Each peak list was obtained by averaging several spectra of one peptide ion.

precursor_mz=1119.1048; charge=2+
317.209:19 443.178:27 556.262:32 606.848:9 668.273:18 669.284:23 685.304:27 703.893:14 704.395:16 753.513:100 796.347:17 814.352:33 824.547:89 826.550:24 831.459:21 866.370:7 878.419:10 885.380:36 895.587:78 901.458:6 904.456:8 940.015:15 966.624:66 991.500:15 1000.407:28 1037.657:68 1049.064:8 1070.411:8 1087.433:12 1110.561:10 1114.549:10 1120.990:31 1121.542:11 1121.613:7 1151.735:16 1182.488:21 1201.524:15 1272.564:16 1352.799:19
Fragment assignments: y3 at 317.209 | b5 at 443.178 | b6 at 556.262 | b7-NH3 at 668.273 | b7 at 685.304 | y15-NH3²⁺ at 703.893 | y15-NH3²⁺ 13C at 704.395 | y7 at 753.513 | b8-H2O at 796.347 | b8 at 814.352 | y8 at 824.547 | b9 at 885.380 | y9 at 895.587 | y10 at 966.624 | b10 at 1000.407 | y11 at 1037.657 | b11-NH3 at 1070.411 | b11 at 1087.433 | prec-NH3²⁺ at 1110.561 | b12-H2O at 1182.488 | y14 at 1352.799
Possible sequences:
1. AANADLEEADSLAAAAPLLLVAK - 0.99
Modifications: none
Calculated monoisotopic mass: 2236.1951 Da
Order not shown by the fragments: A1-D5, P17-L20, V21-K23

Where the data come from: The sample under study is from Zea mays. Fragmentation technique: CID.